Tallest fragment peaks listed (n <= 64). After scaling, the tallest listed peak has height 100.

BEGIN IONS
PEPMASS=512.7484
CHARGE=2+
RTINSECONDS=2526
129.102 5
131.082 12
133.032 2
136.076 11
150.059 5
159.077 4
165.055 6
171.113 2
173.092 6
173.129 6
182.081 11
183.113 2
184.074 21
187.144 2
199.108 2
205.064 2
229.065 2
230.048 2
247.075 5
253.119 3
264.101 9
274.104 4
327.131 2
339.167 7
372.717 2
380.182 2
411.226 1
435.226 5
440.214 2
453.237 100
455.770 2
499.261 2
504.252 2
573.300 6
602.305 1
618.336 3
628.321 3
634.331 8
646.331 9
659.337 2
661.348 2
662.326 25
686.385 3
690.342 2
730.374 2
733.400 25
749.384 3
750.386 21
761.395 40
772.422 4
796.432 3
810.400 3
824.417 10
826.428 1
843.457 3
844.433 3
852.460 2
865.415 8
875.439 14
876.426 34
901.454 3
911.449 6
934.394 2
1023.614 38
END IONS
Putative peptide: APRSSYVNM
Confidence in the match: almost certain, 98%
Molecular formula: C43H69N13O14S
Precursor error: +1.4 ppm
Explained intensity: 27%
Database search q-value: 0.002
Protein: Protein bicaudal C homolog 1 (BICC1, Q9H694)
Location: 718-726
Taxon: Homo sapiens
Order taken from the database: A1-S5
Peak labels: y1 = 150.059 | y2 = 264.101 | b5 = 499.261 | b6 = 662.326 | b7 = 761.395 | b8 = 875.439 | y2-NH3 = 247.075 | a6 = 634.331 | a7 = 733.400 | Y immonium = 136.076
Likely interfering peptide: ITDKNSLAY (2+), giving y1 = 182.081 | y2 = 253.119 | y4 = 453.237 | b6 = 659.337 | b7 = 772.422 | y7 = 810.400 | b8 = 843.457 | y8 = 911.449

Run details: Species sampled: Homo sapiens. The peptides under study were measured in the absence of a protease digestion step. Note that the instrument was Orbitrap Ascend.